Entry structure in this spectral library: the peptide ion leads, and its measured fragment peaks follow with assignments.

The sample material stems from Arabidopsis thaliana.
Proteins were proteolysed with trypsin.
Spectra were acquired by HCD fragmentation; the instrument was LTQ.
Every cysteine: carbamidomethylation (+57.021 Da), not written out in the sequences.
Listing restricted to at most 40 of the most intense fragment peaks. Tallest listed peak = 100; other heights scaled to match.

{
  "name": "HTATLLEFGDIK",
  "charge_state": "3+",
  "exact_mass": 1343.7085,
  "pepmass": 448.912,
  "ions": [[102.055,6,"Imm-E"],[110.071,12,"Imm-H"],[120.081,35,"Imm-F"],[129.102,11,"y1-H2O"],[130.086,8,"y1-NH3"],[136.075,9],[143.118,21],[147.113,11,"y1"],[157.133,37],[166.086,11],[171.112,9],[175.119,7],[177.101,5],[185.128,17],[199.180,100],[201.123,15],[219.149,10],[223.107,32],[227.175,58],[229.118,11],[239.114,6,"b2"],[260.196,11,"y2"],[284.197,11],[310.177,6,"b6-H2O²⁺"],[336.191,12],[346.175,5],[375.232,7],[393.186,6,"b4-H2O"],[428.726,5],[488.321,8],[506.273,7,"b5-H2O"],[524.279,8,"b5"],[579.313,9,"y5"],[602.361,21],[651.371,9],[671.386,5],[708.351,6,"y6"],[715.444,41],[798.438,9],[833.374,5]]
}
Probability: 0.99